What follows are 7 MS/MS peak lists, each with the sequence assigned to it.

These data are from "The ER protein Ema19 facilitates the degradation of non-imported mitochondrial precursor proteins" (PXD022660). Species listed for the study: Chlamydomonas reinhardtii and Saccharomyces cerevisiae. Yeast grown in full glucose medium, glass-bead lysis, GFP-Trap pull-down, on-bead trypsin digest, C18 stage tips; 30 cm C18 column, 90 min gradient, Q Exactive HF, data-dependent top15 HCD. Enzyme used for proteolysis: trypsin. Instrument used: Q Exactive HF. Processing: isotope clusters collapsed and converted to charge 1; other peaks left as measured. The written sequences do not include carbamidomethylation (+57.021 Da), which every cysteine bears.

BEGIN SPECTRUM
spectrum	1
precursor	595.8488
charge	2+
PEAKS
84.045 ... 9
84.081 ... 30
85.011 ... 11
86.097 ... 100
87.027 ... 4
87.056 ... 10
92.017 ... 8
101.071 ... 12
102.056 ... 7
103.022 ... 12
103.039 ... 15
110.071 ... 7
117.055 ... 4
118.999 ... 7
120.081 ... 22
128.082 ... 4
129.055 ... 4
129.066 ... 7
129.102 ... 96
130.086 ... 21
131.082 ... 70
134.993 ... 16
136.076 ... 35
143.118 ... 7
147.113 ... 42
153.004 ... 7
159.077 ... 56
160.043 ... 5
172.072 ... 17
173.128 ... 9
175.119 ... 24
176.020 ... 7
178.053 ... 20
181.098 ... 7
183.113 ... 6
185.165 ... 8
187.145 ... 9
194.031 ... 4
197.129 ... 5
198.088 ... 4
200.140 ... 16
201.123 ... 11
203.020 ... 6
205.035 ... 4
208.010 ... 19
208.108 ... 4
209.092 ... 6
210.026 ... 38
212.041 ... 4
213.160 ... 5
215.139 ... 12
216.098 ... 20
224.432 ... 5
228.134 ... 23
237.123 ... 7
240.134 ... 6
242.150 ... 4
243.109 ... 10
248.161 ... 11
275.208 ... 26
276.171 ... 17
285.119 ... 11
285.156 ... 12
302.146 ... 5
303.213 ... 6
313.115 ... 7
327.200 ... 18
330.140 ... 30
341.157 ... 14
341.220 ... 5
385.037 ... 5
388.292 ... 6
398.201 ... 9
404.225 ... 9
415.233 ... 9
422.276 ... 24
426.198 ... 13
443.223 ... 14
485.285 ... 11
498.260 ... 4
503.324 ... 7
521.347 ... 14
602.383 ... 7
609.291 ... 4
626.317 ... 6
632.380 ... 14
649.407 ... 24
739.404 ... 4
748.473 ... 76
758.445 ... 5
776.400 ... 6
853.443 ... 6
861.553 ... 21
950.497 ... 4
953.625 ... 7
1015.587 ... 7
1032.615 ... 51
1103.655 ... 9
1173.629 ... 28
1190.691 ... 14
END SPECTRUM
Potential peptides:
1) SAGNIVQVFKK (99%)
Neutral mass: 1189.683 Da
Ion assignments: Imm-L/I 86.097 | y(1)-H2O 129.102 | y(6) 748.473 | a(2) 131.082 | b(2) 159.077 | y(9) 1032.615 | y(1) 147.113 | b(4) 330.140 | Imm-K-NH3 84.081 | y(2) 275.208 | y(3) 422.276 | y(5) 649.407 | internal NI 228.134 | Imm-F 120.081 | y(1)-NH3 130.086 | y(7) 861.553 | b(3) 216.098 | internal FK 276.171 | internal GN 172.072 | internal NI-CO 200.140 | y(5)-NH3 632.380 | parent 1190.691 | y(4) 521.347 | b(5) 443.223 | b(5)-NH3 426.198 | Imm-Q 101.071 | internal GNI 285.156 | internal AGN 243.109 | Imm-N 87.056 | a(5) 415.233 | Imm-Q-NH3 84.045 | y(10) 1103.655 | internal IV-CO 185.165 | y(9)-NH3 1015.587 | internal AG 129.066 | b(4)-NH3 313.115 | internal IVQ 341.220 | internal IV 213.160 | a(4) 302.146 | b(3)-H2O 198.088

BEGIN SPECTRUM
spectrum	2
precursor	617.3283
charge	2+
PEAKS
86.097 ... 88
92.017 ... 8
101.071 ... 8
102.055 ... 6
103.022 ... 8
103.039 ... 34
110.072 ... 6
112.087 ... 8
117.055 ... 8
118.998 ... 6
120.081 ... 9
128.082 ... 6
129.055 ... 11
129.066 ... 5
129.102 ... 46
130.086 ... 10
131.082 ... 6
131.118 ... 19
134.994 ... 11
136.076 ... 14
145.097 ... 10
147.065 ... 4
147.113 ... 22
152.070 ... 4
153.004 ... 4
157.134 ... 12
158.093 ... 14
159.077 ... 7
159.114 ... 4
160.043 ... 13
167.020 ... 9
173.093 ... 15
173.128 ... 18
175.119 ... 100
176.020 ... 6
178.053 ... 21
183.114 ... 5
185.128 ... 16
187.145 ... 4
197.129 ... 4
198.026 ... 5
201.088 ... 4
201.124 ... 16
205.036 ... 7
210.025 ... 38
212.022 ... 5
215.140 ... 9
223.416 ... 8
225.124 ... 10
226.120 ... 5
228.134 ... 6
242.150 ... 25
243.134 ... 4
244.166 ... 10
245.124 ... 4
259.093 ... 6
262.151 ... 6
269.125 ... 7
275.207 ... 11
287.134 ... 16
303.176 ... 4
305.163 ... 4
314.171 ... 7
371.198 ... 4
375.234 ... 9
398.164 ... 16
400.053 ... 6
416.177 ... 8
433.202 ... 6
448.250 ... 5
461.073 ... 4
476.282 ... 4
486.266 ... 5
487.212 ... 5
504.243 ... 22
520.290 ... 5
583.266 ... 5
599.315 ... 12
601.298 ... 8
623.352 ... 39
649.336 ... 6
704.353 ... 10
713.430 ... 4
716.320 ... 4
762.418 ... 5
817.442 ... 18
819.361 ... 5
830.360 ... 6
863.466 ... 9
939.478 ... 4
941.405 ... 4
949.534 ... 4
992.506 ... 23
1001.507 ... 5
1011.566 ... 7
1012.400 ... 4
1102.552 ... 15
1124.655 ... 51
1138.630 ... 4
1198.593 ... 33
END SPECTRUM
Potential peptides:
1) LQETLENMKK (99%)
Neutral mass: 1232.642 Da
Ion assignments: Imm-L/I 86.097 | y(1)-H2O 129.102 | b(2) 242.150 | y(8) 992.506 | y(1) 147.113 | y(9)-H2O 1102.552 | y(2) 275.207 | y(1)-NH3 130.086 | b(2)-NH3 225.124 | y(7) 863.466 | Imm-Q 101.071 | Imm-E 102.055 | y(5) 649.336 | y(6) 762.418 | y(4) 520.290

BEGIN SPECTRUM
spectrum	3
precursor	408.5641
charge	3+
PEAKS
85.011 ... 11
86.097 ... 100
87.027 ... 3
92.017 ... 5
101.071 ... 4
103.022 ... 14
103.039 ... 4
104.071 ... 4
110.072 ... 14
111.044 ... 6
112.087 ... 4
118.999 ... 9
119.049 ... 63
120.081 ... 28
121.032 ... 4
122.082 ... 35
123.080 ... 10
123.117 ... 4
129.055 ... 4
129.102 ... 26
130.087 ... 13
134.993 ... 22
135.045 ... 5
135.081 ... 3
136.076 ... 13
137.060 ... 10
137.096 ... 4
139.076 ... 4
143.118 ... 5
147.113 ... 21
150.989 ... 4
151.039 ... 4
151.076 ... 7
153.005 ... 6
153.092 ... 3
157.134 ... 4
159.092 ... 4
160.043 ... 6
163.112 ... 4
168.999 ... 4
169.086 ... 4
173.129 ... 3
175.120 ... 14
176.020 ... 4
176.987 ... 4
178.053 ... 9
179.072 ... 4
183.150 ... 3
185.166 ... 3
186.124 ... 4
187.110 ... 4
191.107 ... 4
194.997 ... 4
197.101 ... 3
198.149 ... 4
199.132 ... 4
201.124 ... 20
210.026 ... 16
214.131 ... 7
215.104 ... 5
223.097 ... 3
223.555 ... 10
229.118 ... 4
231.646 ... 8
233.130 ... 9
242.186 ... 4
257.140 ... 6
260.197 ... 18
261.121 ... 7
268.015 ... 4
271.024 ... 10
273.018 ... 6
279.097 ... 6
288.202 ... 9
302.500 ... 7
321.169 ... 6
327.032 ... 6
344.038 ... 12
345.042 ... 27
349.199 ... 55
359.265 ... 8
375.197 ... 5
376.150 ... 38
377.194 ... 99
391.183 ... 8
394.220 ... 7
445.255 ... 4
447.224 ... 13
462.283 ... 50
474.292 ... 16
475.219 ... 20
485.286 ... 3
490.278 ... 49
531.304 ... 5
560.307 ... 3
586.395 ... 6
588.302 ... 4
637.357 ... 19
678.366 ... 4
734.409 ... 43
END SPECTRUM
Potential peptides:
1) RGYIPYDVLK (99%)
Neutral mass: 1222.670 Da
Ion assignments: Imm-L/I 86.097 | b(3) 377.194 | a(3) 349.199 | a(4) 462.283 | b(4) 490.278 | y(6) 734.409 | internal PYD 376.150 | y(1)-H2O 129.102 | y(1) 147.113 | internal PYDV 475.219 | y(5) 637.357 | y(2) 260.197 | y(4) 474.292 | y(1)-NH3 130.087 | Imm-Y 136.076 | y(3) 359.265 | b(2) 214.131 | internal PYDVL 588.302 | Imm-R-NH3 112.087 | y(2)-H2O 242.186 | b(2)-NH3 197.101

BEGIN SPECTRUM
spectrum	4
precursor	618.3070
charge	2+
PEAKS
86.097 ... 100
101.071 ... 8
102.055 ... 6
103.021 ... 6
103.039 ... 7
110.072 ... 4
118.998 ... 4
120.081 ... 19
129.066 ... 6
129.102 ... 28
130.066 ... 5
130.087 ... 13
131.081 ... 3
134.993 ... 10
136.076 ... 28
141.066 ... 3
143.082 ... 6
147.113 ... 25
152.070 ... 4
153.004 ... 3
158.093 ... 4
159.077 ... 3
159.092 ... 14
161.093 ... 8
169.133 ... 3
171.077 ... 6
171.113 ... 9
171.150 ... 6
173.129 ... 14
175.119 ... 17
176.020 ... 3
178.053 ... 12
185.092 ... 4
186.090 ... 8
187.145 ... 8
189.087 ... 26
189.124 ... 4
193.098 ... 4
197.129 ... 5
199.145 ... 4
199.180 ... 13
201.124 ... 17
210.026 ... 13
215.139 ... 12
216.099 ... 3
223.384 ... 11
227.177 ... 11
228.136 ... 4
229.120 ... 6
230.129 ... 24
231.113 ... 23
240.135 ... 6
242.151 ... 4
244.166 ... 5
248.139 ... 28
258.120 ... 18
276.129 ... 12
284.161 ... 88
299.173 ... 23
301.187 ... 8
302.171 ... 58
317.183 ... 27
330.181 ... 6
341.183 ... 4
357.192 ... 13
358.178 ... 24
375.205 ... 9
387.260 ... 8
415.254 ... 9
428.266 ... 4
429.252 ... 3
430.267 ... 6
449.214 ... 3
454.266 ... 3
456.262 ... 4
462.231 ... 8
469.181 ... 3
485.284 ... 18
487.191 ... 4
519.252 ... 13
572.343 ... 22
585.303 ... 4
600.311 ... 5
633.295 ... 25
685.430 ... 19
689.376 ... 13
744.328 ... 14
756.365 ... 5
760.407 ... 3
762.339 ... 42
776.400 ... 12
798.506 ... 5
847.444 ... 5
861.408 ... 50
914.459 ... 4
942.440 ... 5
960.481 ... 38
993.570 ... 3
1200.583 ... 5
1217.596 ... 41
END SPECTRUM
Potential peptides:
1) QFVVENGWEK (99%)
Neutral mass: 1234.599 Da
Ion assignments: y(7) 861.408 | y(6) 762.339 | y(8) 960.481 | y(1)-H2O 129.102 | a(2) 248.139 | y(1) 147.113 | y(5) 633.295 | b(3)-NH3 358.178 | Imm-F 120.081 | b(2)-H2O 258.120 | Imm-W 159.092 | y(6)-H2O 744.328 | y(1)-NH3 130.087 | b(3)-H2O 357.192 | y(4) 519.252 | b(2) 276.129 | b(3) 375.205 | a(1) 101.071 | y(3) 462.231 | Imm-E 102.055 | b(7)-H2O 756.365 | b(8)-H2O 942.440 | b(4)-H2O 456.262 | internal ENGW 487.191 | b(5)-H2O 585.303

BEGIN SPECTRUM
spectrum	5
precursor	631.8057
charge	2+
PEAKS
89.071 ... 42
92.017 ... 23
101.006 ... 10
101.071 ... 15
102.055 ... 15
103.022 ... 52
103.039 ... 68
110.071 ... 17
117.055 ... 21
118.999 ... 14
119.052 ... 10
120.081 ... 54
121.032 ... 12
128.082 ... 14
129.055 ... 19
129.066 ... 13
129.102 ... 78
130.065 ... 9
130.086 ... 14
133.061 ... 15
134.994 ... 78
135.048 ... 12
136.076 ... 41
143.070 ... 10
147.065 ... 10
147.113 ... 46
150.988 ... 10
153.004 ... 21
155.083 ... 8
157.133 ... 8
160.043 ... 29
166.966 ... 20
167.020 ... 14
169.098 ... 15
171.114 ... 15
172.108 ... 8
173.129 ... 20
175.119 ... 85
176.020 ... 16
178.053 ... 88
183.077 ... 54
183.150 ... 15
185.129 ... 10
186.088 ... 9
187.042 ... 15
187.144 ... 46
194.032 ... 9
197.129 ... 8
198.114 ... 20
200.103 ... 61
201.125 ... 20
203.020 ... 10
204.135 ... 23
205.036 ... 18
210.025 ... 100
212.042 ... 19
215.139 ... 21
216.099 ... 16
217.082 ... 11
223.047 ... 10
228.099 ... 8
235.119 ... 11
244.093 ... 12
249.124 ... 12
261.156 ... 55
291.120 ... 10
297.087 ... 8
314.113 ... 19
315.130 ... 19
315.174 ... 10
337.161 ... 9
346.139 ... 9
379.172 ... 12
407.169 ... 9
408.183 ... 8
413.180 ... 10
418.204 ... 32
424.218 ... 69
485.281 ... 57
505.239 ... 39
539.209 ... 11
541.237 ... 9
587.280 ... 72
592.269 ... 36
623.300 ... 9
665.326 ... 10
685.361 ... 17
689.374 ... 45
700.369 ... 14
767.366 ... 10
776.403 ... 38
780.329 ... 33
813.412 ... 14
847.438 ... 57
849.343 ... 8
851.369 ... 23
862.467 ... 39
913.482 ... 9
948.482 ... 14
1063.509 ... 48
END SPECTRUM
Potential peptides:
1) AQDTFIYYGGK (99%)
Neutral mass: 1261.597 Da
Ion assignments: y(1)-H2O 129.102 | y(5) 587.280 | y(4) 424.218 | b(2) 200.103 | y(7) 847.438 | y(3) 261.156 | Imm-F 120.081 | b(2)-NH3 183.077 | y(9) 1063.509 | y(1) 147.113 | Imm-Y 136.076 | y(2) 204.135 | b(3) 315.130 | Imm-Q 101.071 | y(6) 700.369 | y(8) 948.482 | y(1)-NH3 130.086 | a(2) 172.108

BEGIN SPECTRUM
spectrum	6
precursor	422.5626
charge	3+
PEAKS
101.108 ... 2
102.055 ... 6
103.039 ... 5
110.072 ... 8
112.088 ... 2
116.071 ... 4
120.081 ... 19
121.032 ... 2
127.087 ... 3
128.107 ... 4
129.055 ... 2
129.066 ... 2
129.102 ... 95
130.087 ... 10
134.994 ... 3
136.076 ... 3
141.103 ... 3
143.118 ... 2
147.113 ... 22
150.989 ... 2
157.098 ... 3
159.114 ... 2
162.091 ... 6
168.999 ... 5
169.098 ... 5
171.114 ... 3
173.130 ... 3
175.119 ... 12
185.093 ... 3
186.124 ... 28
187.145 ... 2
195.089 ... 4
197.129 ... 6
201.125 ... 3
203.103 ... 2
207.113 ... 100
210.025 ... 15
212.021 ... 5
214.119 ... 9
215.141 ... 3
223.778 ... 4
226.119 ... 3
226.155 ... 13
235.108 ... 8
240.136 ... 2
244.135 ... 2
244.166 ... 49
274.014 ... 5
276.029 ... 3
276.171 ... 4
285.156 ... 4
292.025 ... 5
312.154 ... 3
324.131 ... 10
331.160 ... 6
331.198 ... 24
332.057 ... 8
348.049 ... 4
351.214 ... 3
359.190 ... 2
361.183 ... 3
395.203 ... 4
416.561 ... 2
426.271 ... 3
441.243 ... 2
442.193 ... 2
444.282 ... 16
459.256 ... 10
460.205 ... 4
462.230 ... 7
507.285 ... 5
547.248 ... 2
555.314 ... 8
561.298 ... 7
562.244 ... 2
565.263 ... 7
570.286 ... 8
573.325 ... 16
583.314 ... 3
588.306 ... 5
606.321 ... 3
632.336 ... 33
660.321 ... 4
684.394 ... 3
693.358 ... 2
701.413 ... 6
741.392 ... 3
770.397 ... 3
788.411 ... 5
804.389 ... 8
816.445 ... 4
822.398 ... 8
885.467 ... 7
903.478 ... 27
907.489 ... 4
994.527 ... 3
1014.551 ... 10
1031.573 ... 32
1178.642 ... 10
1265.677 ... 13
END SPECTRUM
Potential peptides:
1) SFKSDKEISPK (99%)
Neutral mass: 1264.666 Da
Ion assignments: a(2) 207.113 | y(1)-H2O 129.102 | y(2) 244.166 | y(9) 1031.573 | y(8) 903.478 | y(3) 331.198 | y(1) 147.113 | Imm-F 120.081 | y(5) 573.325 | y(4) 444.282 | y(2)-H2O 226.155 | parent 1265.677 | y(9)-NH3 1014.551 | internal KSDK 459.256 | y(1)-NH3 130.087 | y(10) 1178.642 | b(7) 822.398 | y(5)-H2O 555.314 | b(2) 235.108 | b(7)-H2O 804.389 | y(8)-H2O 885.467 | b(5) 565.263 | Imm-E 102.055 | internal KSD 331.160 | y(6) 701.413 | y(9)-H2O++ 507.285 | internal SDKE 460.205 | internal FK 276.171 | y(7) 816.445 | internal SP 185.093 | y(6)-NH3 684.394 | y(4)-H2O 426.271 | y(6)++ 351.214 | y(3)-H2O++ 157.098 | internal IS 201.125 | internal IS-CO 173.130 | Imm-K 101.108 | b(5)-H2O 547.248 | parent-H2O+++ 416.561 | b(6) 693.358

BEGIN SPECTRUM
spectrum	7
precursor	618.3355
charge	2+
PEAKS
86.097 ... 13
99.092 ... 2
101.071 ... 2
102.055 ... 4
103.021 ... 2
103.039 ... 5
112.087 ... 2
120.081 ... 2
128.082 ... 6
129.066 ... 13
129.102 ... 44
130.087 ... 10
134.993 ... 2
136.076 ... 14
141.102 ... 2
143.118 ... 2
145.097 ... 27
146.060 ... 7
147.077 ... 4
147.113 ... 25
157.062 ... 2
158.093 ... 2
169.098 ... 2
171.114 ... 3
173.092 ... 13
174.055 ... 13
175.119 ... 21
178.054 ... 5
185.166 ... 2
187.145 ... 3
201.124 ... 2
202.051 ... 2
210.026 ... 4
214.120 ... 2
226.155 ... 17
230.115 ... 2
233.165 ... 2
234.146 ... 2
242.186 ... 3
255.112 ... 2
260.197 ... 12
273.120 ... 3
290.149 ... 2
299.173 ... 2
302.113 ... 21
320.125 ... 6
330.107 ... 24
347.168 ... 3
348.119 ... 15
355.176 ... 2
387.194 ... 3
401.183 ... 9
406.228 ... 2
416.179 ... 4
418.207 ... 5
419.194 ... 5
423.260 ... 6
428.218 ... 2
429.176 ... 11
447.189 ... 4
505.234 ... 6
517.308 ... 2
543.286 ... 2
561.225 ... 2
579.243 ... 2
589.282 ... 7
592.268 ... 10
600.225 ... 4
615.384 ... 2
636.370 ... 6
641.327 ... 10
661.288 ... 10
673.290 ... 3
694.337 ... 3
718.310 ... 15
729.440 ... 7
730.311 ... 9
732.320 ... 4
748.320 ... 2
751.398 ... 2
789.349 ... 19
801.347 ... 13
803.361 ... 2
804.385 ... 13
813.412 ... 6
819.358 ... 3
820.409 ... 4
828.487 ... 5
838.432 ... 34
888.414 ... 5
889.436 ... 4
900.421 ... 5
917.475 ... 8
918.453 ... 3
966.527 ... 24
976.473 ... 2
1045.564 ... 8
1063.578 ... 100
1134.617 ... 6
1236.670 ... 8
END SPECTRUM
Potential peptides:
1) TAPKSDNVYLK (99%)
Neutral mass: 1234.656 Da
Ion assignments: y(9) 1063.578 | y(1)-H2O 129.102 | y(7) 838.432 | a(2) 145.097 | y(1) 147.113 | y(8) 966.527 | Imm-Y 136.076 | b(2) 173.092 | Imm-L/I 86.097 | y(2) 260.197 | internal PKSDNV 641.327 | y(1)-NH3 130.087 | y(9)-H2O 1045.564 | y(10) 1134.617 | y(3) 423.260 | y(5) 636.370 | b(8) 813.412 | internal SDNV 416.179 | y(2)-H2O 242.186 | y(6) 751.398 | b(9) 976.473